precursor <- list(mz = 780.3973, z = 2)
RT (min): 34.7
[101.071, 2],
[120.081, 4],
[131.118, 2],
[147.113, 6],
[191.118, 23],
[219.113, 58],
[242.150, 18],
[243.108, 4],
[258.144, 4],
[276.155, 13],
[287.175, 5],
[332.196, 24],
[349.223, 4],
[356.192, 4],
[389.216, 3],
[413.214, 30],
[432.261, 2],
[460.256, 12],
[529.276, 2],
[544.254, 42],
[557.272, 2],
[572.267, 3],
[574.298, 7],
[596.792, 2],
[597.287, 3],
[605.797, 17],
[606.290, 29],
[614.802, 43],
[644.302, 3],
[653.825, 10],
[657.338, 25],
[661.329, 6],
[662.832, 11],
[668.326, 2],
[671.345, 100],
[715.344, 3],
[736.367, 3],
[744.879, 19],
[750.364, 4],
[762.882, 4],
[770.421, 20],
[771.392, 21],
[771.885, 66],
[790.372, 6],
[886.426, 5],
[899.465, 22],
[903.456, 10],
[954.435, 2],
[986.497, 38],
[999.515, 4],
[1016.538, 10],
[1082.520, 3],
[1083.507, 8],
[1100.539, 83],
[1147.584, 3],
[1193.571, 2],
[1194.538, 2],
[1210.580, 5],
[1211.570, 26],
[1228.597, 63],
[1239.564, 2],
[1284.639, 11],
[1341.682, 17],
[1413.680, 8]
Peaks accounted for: 147.11 y1, 276.16 y2, 413.21 y3, 544.25 y4, 657.34 y5, 770.42 y6, 899.47 y7, 986.50 y8, 1100.54 y9, 1228.60 y10, 614.80 y10^2+, 1341.68 y11, 671.35 y11^2+, 744.88 y12^2+, 219.11 b2, 332.20 b3, 460.26 b4, 574.30 b5, 661.33 b6, 790.37 b7, 903.46 b8, 1016.54 b9, 1147.58 b10, 1284.64 b11, 1413.68 b12, 258.14 y2-H2O, 1082.52 y9-H2O, 1083.51 y9-NH3, 1210.58 y10-H2O, 1211.57 y10-NH3, 605.80 y10-H2O^2+, 606.29 y10-NH3^2+, 662.83 y11-NH3^2+, 736.37 y12-NH3^2+, 557.27 b5-NH3, 644.30 b6-NH3, 886.43 b8-NH3, 999.52 b9-NH3, 191.12 a2, 432.26 a4, 771.39 prec-H2O^2+, 771.89 prec-NH3^2+, 242.15 internal IQ, 243.11 internal QN, 356.19 internal IQN, 389.22 internal FIQ, 101.07 Imm-Q, 120.08 Imm-F
Matches: {"AFIQNSELIMHEK": 0.99}
Mods: none | Elemental formula: C69H110N18O21S | Calculated monoisotopic mass: 1558.7814 Da | Precursor mass error: -0.8 ppm | Explained intensity: 95% | Backbone bonds with an ion: 12 of 12 | Measured neutral mass: 1558.780 Da

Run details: The sample: run type: standard. Fragment ions were generated by HCD. No biological sample was used; the peptides were synthesised.